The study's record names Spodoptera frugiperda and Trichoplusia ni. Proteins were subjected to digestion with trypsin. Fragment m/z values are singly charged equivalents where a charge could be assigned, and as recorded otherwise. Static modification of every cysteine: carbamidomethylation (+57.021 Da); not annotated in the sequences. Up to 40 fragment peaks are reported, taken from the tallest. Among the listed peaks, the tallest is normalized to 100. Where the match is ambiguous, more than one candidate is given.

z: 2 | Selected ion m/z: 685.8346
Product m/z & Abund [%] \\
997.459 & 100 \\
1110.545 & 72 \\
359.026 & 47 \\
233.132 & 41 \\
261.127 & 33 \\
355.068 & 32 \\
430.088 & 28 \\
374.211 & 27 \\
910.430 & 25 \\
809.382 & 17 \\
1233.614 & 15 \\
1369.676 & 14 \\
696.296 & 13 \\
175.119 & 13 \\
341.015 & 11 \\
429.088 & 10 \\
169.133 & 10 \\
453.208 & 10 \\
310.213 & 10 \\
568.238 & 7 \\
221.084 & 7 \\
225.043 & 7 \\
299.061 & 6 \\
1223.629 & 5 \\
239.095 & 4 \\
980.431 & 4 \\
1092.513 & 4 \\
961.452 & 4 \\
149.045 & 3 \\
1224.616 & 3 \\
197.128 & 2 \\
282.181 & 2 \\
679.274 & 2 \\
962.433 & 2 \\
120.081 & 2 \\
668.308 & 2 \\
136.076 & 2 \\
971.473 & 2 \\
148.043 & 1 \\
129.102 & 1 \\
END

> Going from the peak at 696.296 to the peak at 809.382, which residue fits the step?
The gap equals 113.086 and corresponds to leucine or isoleucine (L/I), which has a residue mass of 113.084.

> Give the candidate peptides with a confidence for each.
M(ox)LLSTLQDYDR
Assignment confidence: 99%

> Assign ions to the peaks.
m/z 136.076: immonium Y
m/z 175.119: y1
m/z 197.128: b2-CH4SO
m/z 233.132: a2
m/z 261.127: b2
m/z 310.213: b3-CH4SO
m/z 374.211: b3
m/z 453.208: y3
m/z 568.238: y4
m/z 679.274: y5-NH3
m/z 696.296: y5
m/z 809.382: y6
m/z 910.430: y7
m/z 980.431: y8-NH3
m/z 997.459: y8
m/z 1110.545: y9
m/z 1223.629: y10

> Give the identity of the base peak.
The signal at m/z 997.459 is annotated y8: the last 8 residues (STLQDYDR), charge 1+.

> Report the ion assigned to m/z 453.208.
m/z 453.208 is y3: the last 3 residues (YDR), charge 1+.